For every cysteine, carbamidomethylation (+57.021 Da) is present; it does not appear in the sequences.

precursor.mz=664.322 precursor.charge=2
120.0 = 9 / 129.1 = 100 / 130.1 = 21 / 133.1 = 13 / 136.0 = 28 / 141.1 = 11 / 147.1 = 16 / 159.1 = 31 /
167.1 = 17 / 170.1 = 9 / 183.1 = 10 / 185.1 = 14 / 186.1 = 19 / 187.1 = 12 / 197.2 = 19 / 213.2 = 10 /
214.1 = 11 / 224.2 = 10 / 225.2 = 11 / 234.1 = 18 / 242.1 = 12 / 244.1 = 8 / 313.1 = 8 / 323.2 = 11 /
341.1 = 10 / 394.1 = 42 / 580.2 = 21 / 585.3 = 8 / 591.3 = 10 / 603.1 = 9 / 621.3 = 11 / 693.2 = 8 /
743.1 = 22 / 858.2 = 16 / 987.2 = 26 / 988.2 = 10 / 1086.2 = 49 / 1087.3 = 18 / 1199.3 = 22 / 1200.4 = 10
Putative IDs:
- KLVEDYWCSK: near certain, 99%
Calculated monoisotopic mass: 1326.6278 Da
Share of listed intensity explained: 72%
Backbone bonds with an ion: 9 of 9
Measured neutral mass: 1326.629 Da
Residues the ladder does not order: none
Annotation:
| m/z | ion |
|---|---|
| 129.1 | y(1)-H2O |
| 1086.2 | y(8) |
| 394.1 | y(3) |
| 159.1 | imm. W |
| 136.0 | imm. Y |
| 987.2 | y(7) |
| 1199.3 | y(9) |
| 743.1 | y(5) |
| 580.2 | y(4) |
| 1087.3 | y(8) M+1 |
| 234.1 | y(2) |
| 858.2 | y(6) |
| 147.1 | y(1) |
| 242.1 | b(2) |
| 323.2 | b(3)-H2O |
| 225.2 | b(2)-NH3 |
| 214.1 | a(2) |
| 988.2 | y(7) M+1 |
| 1200.4 | y(9) M+1 |
| 591.3 | b(9)^2 or y(9)-H2O^2 |
| 224.2 | b(2)-H2O |
| 341.1 | b(3) |
| 313.1 | a(3) |
| 585.3 | b(5) |

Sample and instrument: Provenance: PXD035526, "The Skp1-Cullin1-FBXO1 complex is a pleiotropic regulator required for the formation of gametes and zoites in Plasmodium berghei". The biological material was derived from Plasmodium berghei anka. Conditions of this sample: strain: ANKA; extract: anti-HA co-immunoprecipitation. MS2 resolution: low (0.5 m/z tolerance).